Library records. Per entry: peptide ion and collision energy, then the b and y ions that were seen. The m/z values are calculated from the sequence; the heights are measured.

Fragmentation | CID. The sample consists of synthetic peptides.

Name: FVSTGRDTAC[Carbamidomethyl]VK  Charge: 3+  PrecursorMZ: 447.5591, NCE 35
[247.144,11] [b2]
[504.251,2] [y9²⁺]
[547.767,100] [y10²⁺]
[597.301,3] [y11²⁺]
[597.782,3] [b11²⁺]

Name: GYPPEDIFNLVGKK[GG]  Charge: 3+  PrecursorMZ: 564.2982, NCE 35
[221.092,9] [b2]
[273.174,1] [y4²⁺]
[446.272,7] [y3]
[545.341,5] [y4]
[687.375,6] [y11²⁺]
[735.901,100] [y12²⁺]

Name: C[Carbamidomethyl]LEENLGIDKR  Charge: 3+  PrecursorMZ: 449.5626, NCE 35
[152.111,6] [y2²⁺]
[175.119,5] [y1]
[274.122,12] [b2]
[294.677,9] [y5²⁺]
[303.214,22] [y2]
[351.219,4] [y6²⁺]
[403.165,9] [b3]
[418.241,9] [y3]
[472.762,21] [y8²⁺]
[531.325,5] [y4]
[532.207,3] [b4]
[537.283,100] [y9²⁺]
[588.346,21] [y5]
[593.825,16] [y10²⁺]
[646.250,8] [b5]
[701.430,2] [y6]
[759.334,1] [b6]
[816.356,2] [b7]
[1044.467,2] [b9]

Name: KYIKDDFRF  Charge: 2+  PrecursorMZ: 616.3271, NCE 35
[292.166,5] [b2]
[322.187,6] [y2]
[350.158,1] [y5²⁺]
[382.203,2] [b6²⁺]
[405.250,8] [b3]
[414.206,6] [y6²⁺]
[469.256,100] [y3]
[470.748,24] [y7²⁺]
[533.345,32] [b4]
[552.280,95] [y8²⁺]
[584.283,69] [y4]
[648.372,3] [b5]
[699.310,17] [y5]
[763.398,59] [b6]
[827.405,21] [y6]
[910.467,1] [b7]
[940.489,21] [y7]
[1103.552,13] [y8]

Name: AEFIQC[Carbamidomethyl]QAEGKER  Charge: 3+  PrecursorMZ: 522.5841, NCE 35
[201.087,7] [b2]
[348.155,3] [b3]
[461.239,2] [b4]
[489.278,6] [y4]
[553.256,9] [y9²⁺]
[609.798,11] [y10²⁺]
[683.333,100] [y11²⁺]
[747.854,2] [y12²⁺]